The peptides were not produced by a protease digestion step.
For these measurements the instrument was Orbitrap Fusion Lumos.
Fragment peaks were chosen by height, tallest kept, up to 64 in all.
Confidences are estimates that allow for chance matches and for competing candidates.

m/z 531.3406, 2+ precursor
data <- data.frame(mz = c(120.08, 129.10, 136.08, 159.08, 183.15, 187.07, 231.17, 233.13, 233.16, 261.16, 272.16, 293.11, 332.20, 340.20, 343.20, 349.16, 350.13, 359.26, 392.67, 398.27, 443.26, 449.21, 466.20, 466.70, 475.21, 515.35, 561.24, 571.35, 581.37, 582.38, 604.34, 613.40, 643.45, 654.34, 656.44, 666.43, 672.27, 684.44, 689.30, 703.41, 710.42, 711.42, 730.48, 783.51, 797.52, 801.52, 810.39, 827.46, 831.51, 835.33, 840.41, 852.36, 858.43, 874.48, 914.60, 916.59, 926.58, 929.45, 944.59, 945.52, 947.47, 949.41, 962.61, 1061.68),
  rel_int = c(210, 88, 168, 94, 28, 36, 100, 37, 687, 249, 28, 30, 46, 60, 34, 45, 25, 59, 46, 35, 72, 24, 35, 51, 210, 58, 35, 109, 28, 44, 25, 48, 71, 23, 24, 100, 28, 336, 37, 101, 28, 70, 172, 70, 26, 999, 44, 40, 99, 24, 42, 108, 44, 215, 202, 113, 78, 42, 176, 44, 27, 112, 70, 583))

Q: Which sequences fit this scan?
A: FIASKGVKLV
ID confidence: confident, 99%

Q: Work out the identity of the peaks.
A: 801.52 y8 | 233.16 a2 | 261.16 b2 | 120.08 F immonium | 914.60 y9 | 944.59 b9 | 730.48 y7 | 916.59 a9 | 703.41 b7 | 231.17 y2 | 831.51 b8 | 159.08 int(AS) | 926.58 b9-H2O | 643.45 y6 | 783.51 y8-H2O | 359.26 y3 | 515.35 y5 | 332.20 b3 | 398.27 int(GVKL) | 272.16 int(IAS) | 604.34 b6
Likely also present: LPYQGHNSF [z=2] - 561.24 y5 | 689.30 y6 | 810.39 b7 | 852.36 y7 | 949.41 y8